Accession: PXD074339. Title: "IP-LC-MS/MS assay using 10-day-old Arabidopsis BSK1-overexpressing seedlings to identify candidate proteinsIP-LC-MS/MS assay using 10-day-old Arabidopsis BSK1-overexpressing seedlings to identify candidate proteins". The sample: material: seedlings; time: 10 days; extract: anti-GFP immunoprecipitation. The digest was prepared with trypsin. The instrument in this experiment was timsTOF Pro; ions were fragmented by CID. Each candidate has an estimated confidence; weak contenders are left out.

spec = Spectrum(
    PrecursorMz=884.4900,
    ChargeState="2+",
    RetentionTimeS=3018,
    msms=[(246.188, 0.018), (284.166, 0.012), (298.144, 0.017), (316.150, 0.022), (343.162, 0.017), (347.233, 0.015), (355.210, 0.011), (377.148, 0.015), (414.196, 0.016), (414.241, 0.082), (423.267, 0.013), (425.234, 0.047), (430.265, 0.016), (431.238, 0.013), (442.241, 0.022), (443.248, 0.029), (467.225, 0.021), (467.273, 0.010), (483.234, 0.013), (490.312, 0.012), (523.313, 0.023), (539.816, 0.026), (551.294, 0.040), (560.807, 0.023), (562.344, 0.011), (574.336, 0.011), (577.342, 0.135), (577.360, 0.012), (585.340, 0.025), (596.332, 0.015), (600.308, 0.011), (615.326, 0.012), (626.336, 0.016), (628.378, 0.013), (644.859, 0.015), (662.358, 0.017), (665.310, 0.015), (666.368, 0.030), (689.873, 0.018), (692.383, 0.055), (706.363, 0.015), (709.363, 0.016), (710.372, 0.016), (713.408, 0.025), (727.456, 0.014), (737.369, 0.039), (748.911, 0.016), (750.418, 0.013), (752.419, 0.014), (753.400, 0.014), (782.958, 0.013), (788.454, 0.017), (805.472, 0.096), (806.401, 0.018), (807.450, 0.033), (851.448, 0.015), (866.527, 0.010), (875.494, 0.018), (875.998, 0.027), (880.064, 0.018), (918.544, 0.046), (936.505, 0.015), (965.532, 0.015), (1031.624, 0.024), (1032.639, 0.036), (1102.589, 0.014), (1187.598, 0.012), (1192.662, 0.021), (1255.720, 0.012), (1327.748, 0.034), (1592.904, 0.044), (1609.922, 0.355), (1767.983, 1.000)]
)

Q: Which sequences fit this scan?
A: SAPSVASHLLIDSPFVK, probability 0.99

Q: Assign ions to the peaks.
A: 1767.983: parent; 1609.922: y15; 577.342: y5; 414.241: a5; 918.544: y8; 1592.904: y15-NH3; 737.369: b8; 875.998: parent-NH3^2; 713.408: y13^2; 1031.624: y9; 442.241: b5; 875.494: parent-H2O^2; 246.188: y2; 343.162: b4; 596.332: b12^2; 431.238: int. SPFV; 284.166: int. PSV; 1255.720: y11; 490.312: y4; 600.308: b7

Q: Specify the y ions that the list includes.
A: y2, y4, y5, y8, y9, y11, y13 and y15.